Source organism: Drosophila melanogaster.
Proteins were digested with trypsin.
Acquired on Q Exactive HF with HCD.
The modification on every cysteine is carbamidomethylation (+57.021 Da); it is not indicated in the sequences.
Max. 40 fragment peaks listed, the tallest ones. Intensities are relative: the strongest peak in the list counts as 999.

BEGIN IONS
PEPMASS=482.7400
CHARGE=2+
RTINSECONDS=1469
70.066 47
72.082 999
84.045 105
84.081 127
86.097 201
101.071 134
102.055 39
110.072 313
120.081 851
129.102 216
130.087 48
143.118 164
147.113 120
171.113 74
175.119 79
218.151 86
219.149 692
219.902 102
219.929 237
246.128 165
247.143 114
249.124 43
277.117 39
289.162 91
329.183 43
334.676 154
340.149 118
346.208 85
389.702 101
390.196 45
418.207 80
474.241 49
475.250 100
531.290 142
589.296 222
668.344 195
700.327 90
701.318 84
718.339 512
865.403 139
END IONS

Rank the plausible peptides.
VFENEQAK
Probability: 0.99

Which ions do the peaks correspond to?
72.082: imm V | 84.045: imm E-H2O | 84.081: imm K-NH3 | 101.071: imm Q | 102.055: imm E | 120.081: imm F | 129.102: y1-H2O | 130.087: y1-NH3 | 147.113: y1 | 218.151: y2 | 219.149: a2 | 247.143: b2 | 249.124: int(FE-CO) | 277.117: int(FE) | 329.183: y3-NH3 | 346.208: y3 | 475.250: y4 | 589.296: y5 | 700.327: y6-H2O | 701.318: y6-NH3 | 718.339: y6 | 865.403: y7

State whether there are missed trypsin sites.
No missed cleavages.

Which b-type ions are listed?
b2.